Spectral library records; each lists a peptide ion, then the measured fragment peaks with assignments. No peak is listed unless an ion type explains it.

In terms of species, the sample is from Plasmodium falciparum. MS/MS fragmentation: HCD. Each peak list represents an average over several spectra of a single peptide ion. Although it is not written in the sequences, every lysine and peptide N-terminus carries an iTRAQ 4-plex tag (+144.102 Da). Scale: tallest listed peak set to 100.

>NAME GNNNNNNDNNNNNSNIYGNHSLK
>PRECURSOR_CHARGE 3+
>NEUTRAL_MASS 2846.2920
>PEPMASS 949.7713
#Product m/z  abundance  label
110.0705  60  immonium H
136.0755  19  immonium Y
145.1075  26  tag ion
184.0712  23  internal-NS-H2O
200.1385  13  internal-NI-CO
202.0820  25  internal-NS
228.1335  9  internal-NI
229.0937  54  internal-NN
230.0762  10  internal-ND
252.1085  13  internal-NH
291.2154  100  y1
298.1130  12  internal-NNS-H2O
314.6991  17  y4^2
316.1236  10  internal-NNS
343.1344  14  internal-NNN
344.1182  10  internal-NND
404.2998  56  y2
430.2166  38  b3
457.1775  9  internal-NNNN
473.2480  10  y7-NH3^2
481.7623  27  y7^2
491.3322  93  y3
538.3004  12  y8^2
544.2610  50  b4
628.3895  40  y4
658.3033  42  b5
742.4306  15  y5
772.3460  34  b6
773.3380  13  b6+i
799.4562  66  y6
801.3841  7  y13-NH3^2
869.3592  17  b7-NH3
886.3847  21  b7
943.7576  11  prec-H2O^3
944.0896  24  prec-NH3^3
962.5205  73  y7
1001.4134  18  b8
1075.5994  14  y8
1115.4583  11  b9
Conf.: 99%